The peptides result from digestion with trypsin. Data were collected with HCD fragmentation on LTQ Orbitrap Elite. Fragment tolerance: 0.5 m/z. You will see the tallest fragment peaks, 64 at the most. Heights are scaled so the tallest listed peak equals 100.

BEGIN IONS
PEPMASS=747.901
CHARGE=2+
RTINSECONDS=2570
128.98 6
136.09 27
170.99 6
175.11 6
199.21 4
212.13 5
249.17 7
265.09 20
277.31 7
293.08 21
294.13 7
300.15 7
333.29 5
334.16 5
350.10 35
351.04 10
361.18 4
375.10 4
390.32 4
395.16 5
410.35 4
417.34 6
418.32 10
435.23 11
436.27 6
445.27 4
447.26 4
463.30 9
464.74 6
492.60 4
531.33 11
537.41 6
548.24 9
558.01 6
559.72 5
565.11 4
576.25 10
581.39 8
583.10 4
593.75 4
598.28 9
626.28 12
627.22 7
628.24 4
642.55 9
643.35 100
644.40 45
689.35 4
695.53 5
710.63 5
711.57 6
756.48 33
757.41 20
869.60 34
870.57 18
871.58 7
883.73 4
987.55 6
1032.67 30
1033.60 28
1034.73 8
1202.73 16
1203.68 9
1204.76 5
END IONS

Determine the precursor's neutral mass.
1493.787 Da, obtained as 2 × (m/z − 1.00728).

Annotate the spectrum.
- y(1), 175.11
- a(2), 265.09
- b(2), 293.08
- b(3), 350.10
- b(3) iso1, 351.04
- a(4), 435.23
- b(4)-18, 445.27
- b(4), 463.30
- a(5), 598.28
- b(5), 626.28
- b(5) iso1, 627.22
- y(6), 643.35
- y(6) iso1, 644.40
- y(7), 756.48
- y(7) iso1, 757.41
- y(8), 869.60
- y(8) iso1, 870.57
- y(9), 1032.67
- y(11), 1202.73
- y(11) iso1, 1203.68

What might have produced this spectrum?
YEGLYLLPAAQTR - 99%

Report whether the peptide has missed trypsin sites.
There are none.

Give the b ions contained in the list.
b2, b3, b4 and b5.

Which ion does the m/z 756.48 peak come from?
The ion y(7) accounts for m/z 756.48: the last 7 residues (LPAAQTR), charge 1+.

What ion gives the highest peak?
At m/z 643.35 the ion is y(6), which denotes the last 6 residues (PAAQTR), charge 1+.